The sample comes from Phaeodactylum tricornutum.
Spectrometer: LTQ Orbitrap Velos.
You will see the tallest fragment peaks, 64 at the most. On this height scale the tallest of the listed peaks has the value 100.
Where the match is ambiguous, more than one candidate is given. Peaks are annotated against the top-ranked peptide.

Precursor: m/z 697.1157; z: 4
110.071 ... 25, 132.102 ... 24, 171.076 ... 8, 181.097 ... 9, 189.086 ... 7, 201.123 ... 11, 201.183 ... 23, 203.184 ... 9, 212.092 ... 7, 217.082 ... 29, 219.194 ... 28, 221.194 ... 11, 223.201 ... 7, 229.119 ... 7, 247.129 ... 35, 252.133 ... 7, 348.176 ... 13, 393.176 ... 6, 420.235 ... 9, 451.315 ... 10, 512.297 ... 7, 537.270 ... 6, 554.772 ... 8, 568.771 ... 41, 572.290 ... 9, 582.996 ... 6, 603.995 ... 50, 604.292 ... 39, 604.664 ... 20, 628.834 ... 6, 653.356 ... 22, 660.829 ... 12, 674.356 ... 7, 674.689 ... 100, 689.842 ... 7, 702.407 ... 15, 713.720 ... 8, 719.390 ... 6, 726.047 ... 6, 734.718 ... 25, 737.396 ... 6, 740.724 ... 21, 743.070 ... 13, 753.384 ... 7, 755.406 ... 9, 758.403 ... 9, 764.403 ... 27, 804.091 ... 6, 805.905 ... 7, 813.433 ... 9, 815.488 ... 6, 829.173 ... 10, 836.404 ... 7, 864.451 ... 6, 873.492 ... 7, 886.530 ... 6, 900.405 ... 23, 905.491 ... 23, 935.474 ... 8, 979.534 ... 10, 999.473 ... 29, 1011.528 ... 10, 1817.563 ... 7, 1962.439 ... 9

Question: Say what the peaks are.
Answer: {"imm H": 110.071, "y1": 132.102, "int TD-CO": 189.086, "int TD": 217.082, "y2-H2O": 229.119, "y2": 247.129, "y3": 348.176, "b1": 420.235, "b7++": 568.771, "b11+++": 603.995, "b8++": 604.292, "b9++": 660.829, "b13+++": 674.689, "int GK[iTRAQ8plex]PD": 702.407, "b15+++": 740.724, "b17+++": 813.433, "b5-CH4SO": 836.404, "b5": 900.405, "b11++": 905.491, "b6-CH4SO": 935.474, "b6": 999.473, "b13++": 1011.528}

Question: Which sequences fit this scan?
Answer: [iTRAQ8plex]-DM[Oxidation]GFEVHAIGK[iTRAQ8plex]PDPTAFTDL (prob. 99%)